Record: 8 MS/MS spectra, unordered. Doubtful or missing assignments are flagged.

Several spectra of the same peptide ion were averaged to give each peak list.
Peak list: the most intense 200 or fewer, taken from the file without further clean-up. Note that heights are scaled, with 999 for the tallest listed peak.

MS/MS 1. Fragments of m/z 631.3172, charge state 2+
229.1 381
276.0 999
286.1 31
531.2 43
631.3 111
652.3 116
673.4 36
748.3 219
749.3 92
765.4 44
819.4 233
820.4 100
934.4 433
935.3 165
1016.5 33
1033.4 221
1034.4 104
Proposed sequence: DIVDASLDQSAK - highly likely
Modified residues: none
Interpreted peaks: 229.1 b2, 531.2 y5-NH3, 748.3 y7, 749.3 y7 isotope, 819.4 y8, 820.4 y8 isotope, 934.4 y9, 935.3 y9 isotope, 1033.4 y10, 1034.4 y10 isotope

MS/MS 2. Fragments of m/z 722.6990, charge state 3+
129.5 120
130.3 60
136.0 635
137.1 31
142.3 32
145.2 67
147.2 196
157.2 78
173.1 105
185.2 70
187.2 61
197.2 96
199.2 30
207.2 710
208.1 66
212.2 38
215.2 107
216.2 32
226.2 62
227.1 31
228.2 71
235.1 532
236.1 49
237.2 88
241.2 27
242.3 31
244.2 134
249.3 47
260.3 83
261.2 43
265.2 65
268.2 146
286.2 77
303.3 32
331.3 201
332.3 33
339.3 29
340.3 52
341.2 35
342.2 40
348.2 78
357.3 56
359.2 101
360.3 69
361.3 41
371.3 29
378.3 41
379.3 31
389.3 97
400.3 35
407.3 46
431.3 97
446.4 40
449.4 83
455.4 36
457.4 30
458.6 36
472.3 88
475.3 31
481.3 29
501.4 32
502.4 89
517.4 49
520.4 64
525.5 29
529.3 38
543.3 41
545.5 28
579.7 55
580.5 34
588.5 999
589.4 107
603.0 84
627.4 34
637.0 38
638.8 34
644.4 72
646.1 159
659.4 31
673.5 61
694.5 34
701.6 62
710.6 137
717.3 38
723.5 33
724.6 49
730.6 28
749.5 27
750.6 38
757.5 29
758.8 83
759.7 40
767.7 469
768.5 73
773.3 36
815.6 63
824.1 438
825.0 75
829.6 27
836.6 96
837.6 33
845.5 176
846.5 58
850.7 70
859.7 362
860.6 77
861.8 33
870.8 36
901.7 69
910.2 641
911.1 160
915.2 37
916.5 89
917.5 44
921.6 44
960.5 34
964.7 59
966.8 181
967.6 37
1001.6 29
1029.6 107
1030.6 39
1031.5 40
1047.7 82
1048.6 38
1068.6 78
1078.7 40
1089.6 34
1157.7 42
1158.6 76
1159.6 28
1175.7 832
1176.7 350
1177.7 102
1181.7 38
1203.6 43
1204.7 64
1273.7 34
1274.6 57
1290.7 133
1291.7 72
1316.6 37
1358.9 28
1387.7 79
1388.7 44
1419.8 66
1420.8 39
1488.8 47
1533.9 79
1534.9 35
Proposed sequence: AYITALNEDPNQYRADALK - almost certain
Modified residues: none
Interpreted peaks: 136.0 immonium Y, 147.2 y1, 207.2 a2, 235.1 b2, 260.3 y2, 331.3 y3, 348.2 b3, 431.3 b4-H2O, 446.4 y4, 449.4 b4, 502.4 b5-H2O, 517.4 y5, 520.4 b5, 588.5 y10++, 646.1 y11++, 673.5 y6, 710.6 y12++, 767.7 y13++, 824.1 y14++, 836.6 y7, 837.6 y7 isotope, 859.7 y15++, 910.2 y16++, 964.7 y8, 966.8 y17++, 1078.7 y9, 1175.7 y10, 1176.7 y10 isotope, 1290.7 y11, 1291.7 y11 isotope, 1419.8 y12, 1420.8 y12 isotope

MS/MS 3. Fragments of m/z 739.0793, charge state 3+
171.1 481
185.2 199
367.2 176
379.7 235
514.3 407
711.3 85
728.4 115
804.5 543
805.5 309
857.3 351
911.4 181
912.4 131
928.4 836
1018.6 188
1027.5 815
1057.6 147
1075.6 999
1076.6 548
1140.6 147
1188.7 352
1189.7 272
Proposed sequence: AVYTQHNNVIGTLNVLFAIK - highly likely
Modified residues: none
Interpreted peaks: 171.1 b2, 514.3 b9++, 804.5 y7, 805.5 y7 isotope, 911.4 b8-NH3, 912.4 b8-NH3 isotope, 928.4 b8, 1018.6 y9, 1027.5 b9, 1057.6 y10-H2O, 1075.6 y10, 1076.6 y10 isotope, 1140.6 b10, 1188.7 y11, 1189.7 y11 isotope

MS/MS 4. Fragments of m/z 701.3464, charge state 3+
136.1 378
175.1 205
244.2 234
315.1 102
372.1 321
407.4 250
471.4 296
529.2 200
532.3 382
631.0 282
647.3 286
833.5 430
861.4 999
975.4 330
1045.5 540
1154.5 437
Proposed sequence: DPKDEGTAATAALVDDAEGKK - highly likely
Modified residues: none
Interpreted peaks: 315.1 y3-NH3, 372.1 b7++, 407.4 b8++, 529.2 b11++, 532.3 y5, 631.0 y19+++, 647.3 y6, 861.4 y8, 1045.5 y10

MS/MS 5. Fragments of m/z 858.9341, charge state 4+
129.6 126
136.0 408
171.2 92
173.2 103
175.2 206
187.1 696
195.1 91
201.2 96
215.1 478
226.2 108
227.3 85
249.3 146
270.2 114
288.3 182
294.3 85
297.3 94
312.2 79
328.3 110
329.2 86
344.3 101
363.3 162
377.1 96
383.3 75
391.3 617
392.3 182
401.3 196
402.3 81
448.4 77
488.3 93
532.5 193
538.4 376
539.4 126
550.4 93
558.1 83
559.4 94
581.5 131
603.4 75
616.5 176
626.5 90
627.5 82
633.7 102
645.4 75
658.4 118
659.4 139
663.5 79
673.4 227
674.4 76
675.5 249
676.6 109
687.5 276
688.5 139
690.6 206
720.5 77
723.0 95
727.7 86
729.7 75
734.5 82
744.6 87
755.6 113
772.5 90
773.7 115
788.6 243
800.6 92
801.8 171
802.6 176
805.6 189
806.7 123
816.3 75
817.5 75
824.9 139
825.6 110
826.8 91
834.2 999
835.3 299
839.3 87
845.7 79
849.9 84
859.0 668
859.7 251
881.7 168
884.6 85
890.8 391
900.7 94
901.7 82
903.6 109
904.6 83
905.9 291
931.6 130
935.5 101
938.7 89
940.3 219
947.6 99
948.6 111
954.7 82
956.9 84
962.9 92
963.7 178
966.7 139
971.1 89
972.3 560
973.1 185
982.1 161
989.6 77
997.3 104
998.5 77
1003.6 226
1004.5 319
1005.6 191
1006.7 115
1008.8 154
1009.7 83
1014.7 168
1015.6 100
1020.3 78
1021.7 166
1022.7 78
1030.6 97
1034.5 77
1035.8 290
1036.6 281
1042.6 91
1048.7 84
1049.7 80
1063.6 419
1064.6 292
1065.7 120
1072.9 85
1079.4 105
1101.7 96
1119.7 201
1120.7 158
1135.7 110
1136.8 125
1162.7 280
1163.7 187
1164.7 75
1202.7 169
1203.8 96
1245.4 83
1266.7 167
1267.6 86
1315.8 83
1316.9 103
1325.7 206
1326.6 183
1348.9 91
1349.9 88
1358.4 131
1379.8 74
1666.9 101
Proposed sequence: DVIPPPVPQ(deam)AFNDVYIGTELM(ox)DTDLHHIIR - about even; else DVIPPPVPQAFN(deam)DVYIGTELM(ox)DTDLHHIIR - about even
Too few site-determining ions to place the modification firmly.
Interpreted peaks, taking the likeliest candidate: 136.0 immonium Y, 175.2 y1, 187.1 a2, 215.1 b2, 288.3 y2, 328.3 b3, 383.3 y3-H2O, 401.3 y3, 538.4 y4, 539.4 y4 isotope, 675.5 y5, 676.6 y5 isotope, 788.6 y6, 805.6 y13++, 834.2 y14++, 890.8 y15++, 903.6 y7, 972.3 y16++, 1004.5 y8, 1005.6 y8 isotope, 1021.7 y17++, 1119.7 y9, 1120.7 y9 isotope, 1162.7 b11, 1163.7 b11 isotope, 1245.4 y21++, 1266.7 y10, 1267.6 y10 isotope, 1358.4 y23++, 1666.9 y14

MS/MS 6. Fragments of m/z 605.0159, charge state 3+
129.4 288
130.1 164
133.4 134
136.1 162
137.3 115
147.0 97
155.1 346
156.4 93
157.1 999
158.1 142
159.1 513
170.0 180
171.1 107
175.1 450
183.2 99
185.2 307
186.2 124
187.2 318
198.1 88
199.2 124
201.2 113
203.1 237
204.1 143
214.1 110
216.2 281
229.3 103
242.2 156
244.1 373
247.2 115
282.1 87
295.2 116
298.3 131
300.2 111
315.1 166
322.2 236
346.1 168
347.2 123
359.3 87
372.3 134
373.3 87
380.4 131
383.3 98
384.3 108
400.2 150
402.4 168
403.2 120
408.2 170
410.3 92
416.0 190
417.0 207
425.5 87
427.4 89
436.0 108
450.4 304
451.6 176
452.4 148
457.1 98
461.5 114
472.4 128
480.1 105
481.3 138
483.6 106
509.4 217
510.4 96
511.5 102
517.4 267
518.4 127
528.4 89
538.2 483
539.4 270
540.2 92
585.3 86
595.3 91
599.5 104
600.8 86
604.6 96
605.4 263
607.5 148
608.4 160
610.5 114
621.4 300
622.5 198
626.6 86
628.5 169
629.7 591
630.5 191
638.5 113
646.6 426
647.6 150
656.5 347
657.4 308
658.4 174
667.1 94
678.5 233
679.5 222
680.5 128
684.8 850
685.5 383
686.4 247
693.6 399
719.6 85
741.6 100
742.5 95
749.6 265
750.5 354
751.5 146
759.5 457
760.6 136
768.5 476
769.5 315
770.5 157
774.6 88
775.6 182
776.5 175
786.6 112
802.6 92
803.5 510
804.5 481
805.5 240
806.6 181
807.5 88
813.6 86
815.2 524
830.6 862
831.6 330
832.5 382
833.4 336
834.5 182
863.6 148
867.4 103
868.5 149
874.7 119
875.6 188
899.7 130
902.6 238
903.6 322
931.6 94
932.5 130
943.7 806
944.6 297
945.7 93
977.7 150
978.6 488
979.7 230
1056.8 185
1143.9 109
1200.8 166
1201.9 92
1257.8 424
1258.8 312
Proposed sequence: AIGWQGGSILALETLKR - almost certain
Modified residues: none
Interpreted peaks: 159.1 immonium W, 175.1 y1, 185.2 b2, 242.2 b3, 410.3 b4-H2O, 436.0 b9++, 472.4 y8++, 517.4 y4, 629.7 y12++, 646.6 y5, 647.6 y5 isotope, 693.6 y13++, 741.6 y6-H2O, 759.5 y6, 760.6 y6 isotope, 786.6 y14++, 813.6 y7-NH3, 815.2 y15++, 830.6 y7, 831.6 y7 isotope, 943.7 y8, 944.6 y8 isotope, 1056.8 y9, 1143.9 y10, 1200.8 y11, 1201.9 y11 isotope, 1257.8 y12, 1258.8 y12 isotope

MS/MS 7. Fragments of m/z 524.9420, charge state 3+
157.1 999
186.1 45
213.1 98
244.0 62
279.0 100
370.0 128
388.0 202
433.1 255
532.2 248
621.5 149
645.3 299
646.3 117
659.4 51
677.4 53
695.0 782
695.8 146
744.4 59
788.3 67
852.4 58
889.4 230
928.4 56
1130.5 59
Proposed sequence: ALEEEIKDLVEER - highly likely
Modified residues: none
Interpreted peaks: 157.1 a2 or y1-H2O, 433.1 y3, 532.2 y4, 621.5 y10-H2O++, 645.3 y5, 646.3 y5 isotope, 695.0 y11++, 928.4 b8, 1130.5 y9

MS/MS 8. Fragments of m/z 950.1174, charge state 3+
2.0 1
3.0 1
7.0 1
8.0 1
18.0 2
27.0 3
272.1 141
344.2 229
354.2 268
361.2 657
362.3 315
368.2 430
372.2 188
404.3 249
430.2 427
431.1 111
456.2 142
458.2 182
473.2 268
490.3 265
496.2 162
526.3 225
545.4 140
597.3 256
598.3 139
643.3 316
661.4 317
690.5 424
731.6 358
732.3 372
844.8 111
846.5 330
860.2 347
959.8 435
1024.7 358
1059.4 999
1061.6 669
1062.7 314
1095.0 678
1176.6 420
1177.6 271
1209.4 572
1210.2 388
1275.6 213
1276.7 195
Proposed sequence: AAM(ox)AASAAAAGAGAAEGEGAVDSKDLQQQSK - highly likely
Modified residues: oxidation on M3
Interpreted peaks: 272.1 b3-H2O, 344.2 y3-H2O, 361.2 b4, 362.3 y3, 404.3 a5, 490.3 y4, 597.3 y17+++, 643.3 b8-H2O, 661.4 b8, 731.6 y6, 732.3 b9, 846.5 y7, 860.2 y16++, 959.8 y19++, 1059.4 y22++ or b25++, 1061.6 y9, 1062.7 y9 isotope, 1095.0 y23++, 1176.6 y10, 1177.6 y10 isotope, 1209.4 y26++, 1275.6 y11, 1276.7 y11 isotope

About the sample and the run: Organism of origin: Zea mays. Note that fragmentation was by HCD. Fragment masses are of low resolution, good to about 0.5 m/z.